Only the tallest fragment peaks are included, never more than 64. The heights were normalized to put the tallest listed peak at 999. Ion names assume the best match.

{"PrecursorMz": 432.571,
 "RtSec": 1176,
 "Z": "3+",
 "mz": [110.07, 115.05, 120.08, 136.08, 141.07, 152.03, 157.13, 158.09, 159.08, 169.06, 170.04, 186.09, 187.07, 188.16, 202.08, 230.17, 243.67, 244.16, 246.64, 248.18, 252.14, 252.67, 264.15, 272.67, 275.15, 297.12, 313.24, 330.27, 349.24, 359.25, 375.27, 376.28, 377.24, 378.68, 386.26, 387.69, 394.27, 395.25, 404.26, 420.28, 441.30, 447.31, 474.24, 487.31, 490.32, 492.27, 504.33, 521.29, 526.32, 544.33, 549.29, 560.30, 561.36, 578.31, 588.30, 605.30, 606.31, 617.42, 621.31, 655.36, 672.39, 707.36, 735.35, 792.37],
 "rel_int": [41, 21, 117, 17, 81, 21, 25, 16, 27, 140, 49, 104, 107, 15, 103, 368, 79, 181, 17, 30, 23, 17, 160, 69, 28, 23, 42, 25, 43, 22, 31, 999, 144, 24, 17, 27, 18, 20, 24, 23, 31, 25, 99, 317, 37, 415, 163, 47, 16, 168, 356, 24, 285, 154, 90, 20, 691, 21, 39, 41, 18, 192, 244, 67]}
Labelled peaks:
y1 +K(tmt) 376.28
y2 +Q 504.33
y2^2 252.67
y3 +G 561.36
b1 +(tmt)-F 377.24
b2 +N(deam) 492.27
b3 +G 549.29
b4 +G 606.31
b5 +E 735.35
b6 +G 792.37
y1-NH3 359.25
y2-NH3 487.31
y2-NH3^2 244.16
y3-NH3 544.33
y3-NH3^2 272.67
y4-H2O 672.39
b4-H2O 588.30
a1 349.24
a3 521.29
a4 578.31
a5 707.36
int. GG 115.05
int. GQ-CO 158.09
int. GE-CO 159.08
int. GE-H2O 169.06
int. GQ 186.09
int. GE 187.07
immonium F 120.08
tag ion 230.17
ID: (tmt)-FN(deam)GGEGQK(tmt) [secure, 99%]
PTMs: a TMT 6/10/11-plex tag on the N-terminus, deamidation on N2 and a TMT 6/10/11-plex tag on K8 | Molecular formula: C51[13C]8H92N12[15N]2O18 | Monoisotopic mass: 1294.6923 Da | Bond coverage: 7 of 7 | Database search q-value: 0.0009 | Order not shown by the fragments: none

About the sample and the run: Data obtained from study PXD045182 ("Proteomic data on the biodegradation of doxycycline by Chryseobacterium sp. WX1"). Taxonomy: Chryseobacterium sp. P567. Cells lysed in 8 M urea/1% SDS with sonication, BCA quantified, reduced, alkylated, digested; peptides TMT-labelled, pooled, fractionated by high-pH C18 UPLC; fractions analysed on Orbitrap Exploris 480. Sample details: strain: WX1; material: cells; time: 24 h; medium: doxycycline degradation medium. The digestion used trypsin. The mass spectrometer used was Orbitrap Exploris 480, with HCD as the fragmentation method.